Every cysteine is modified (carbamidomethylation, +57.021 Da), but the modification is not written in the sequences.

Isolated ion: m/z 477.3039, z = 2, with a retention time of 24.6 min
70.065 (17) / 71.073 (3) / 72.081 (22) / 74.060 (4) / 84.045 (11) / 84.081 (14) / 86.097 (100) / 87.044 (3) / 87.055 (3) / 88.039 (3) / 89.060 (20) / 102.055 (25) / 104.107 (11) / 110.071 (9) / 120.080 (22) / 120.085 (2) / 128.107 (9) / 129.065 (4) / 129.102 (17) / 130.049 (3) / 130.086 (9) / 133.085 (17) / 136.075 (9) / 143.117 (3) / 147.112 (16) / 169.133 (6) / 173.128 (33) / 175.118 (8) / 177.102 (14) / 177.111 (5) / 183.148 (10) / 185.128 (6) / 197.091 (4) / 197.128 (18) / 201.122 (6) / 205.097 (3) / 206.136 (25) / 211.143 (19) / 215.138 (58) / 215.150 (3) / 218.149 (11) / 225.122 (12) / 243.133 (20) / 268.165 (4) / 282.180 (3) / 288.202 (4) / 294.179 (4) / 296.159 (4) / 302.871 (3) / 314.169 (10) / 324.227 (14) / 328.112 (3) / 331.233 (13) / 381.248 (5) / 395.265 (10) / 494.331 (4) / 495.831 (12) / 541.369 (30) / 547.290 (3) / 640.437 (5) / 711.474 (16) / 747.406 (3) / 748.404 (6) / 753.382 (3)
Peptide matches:
1. [+42.0106]-SLAVPIIAK | fair
Ion assignments: 70.07 (imm. P) | 72.08 (imm. V) | 84.08 (imm. K-17) | 86.10 (imm. L/I) | 102.06 (a1) | 129.10 (y1-18) | 130.05 (b1) | 130.09 (y1-17) | 147.11 (y1) | 169.13 (internal-VP-28) | 183.15 (internal-PI-28) | 185.13 (internal-LA) | 197.13 (internal-VP) | 201.12 (y2-17) | 211.14 (internal-PI) | 215.14 (a2) | 218.15 (y2) | 225.12 (b2-18) | 243.13 (b2) | 268.17 (internal-AVP) | 296.16 (b3-18) | 314.17 (b3) | 324.23 (internal-PII) | 331.23 (y3) | 381.25 (internal-LAVP) | 395.27 (internal-PIIA) | 541.37 (y5) | 640.44 (y6) | 711.47 (y7)

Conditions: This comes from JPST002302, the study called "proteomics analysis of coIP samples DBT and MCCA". Biological source: Mus musculus. The protease here was trypsin. Tandem mass spectra were obtained on Q Exactive by means of HCD fragmentation.